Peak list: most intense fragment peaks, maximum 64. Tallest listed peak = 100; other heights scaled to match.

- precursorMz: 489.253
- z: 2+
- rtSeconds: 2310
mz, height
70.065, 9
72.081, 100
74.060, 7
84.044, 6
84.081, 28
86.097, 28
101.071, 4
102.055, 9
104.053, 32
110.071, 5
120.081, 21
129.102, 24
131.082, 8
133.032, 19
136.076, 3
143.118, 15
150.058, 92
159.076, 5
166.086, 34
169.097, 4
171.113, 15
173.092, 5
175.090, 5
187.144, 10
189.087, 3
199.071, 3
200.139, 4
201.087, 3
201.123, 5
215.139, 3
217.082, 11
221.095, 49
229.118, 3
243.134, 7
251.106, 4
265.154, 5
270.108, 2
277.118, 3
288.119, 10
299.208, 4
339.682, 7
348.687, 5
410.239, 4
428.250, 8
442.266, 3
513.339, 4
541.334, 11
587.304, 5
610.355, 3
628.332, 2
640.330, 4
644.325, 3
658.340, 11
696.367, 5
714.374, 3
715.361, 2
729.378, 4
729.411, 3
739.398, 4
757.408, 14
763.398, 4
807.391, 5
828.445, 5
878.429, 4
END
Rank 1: VAKEISEAM [very high]
Modifications: none
Matched intensity: 69%
Cleavages seen: 7 of 8
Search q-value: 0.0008
Organism: Homo sapiens
Observed mass: 976.491 Da
Assigned peaks:
150.058: y1 +M
221.095: y2 +A
807.391: y7
878.429: y8 +A
171.113: b2 +VA
299.208: b3 +K
428.250: b4 +E
541.334: b5 +I
757.408: b7 +SE
828.445: b8 +A
410.239: b4-18
610.355: b6-18
739.398: b7-18
143.118: a2
513.339: a5
729.411: a7
173.092: int. EA-28
189.087: int. SE-28
199.071: int. SE-18
200.139: int. AK
201.087: int. EA
201.123: int. IS
215.139: int. EI-28
217.082: int. SE
243.134: int. EI
270.108: int. SEA-18
288.119: int. SEA
442.266: int. AKEI
72.081: imm(V)
84.044: imm(E-18)
84.081: imm(K-17)
86.097: imm(L/I)
102.055: imm(E)
104.053: imm(M)

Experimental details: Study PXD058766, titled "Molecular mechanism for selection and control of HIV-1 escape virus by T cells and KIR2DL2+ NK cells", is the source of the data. Organisms in this study: Homo sapiens and Human immunodeficiency virus 1. Recorded for this sample: strain: CD4.221-C*12:02; material: B lymphoblastoid cells; treatment: HIV-1 NL4-3 PolV472A infection; genotype: virus Pol V472A mutant; time: 3 days post infection; extract: HLA class I peptides (W6/32 immunoprecipitation); fraction: odd fraction pool. Protease treatment was omitted before the peptides were measured. Run on Q Exactive HF.